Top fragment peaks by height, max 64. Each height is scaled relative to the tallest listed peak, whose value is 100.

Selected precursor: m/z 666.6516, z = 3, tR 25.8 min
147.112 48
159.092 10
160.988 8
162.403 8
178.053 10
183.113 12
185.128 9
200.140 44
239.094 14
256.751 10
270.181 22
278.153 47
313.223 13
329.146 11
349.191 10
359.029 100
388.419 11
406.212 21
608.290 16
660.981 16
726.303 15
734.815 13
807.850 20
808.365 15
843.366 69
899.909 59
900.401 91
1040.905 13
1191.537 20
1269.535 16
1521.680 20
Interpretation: AKLAEQAERYDDMAGAMK
ID confidence: confident
Other possibilities: n/a
Modifications: none; Calculated mass: 1996.9346 Da; Precursor error: -0.8 ppm; Bond coverage: 8 of 17; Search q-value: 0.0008
Matched peaks:
y1	147.112
b2-NH3	183.113
internal-LA	185.128
b2	200.140
y2	278.153
b3	313.223
internal-AEQ	329.146
y3	349.191
y4	406.212
y6	608.290
p-NH3³⁺	660.981
y13-NH3²⁺	734.815
y14²⁺	807.850
y15²⁺	843.366
y16²⁺	899.909
y11-NH3	1269.535

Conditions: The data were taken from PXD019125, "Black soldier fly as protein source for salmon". The sample was obtained from Salmo salar. Experimental condition: material: skin mucus; time: 7 weeks of feeding. Enzyme: trypsin. Setup: Q Exactive, HCD.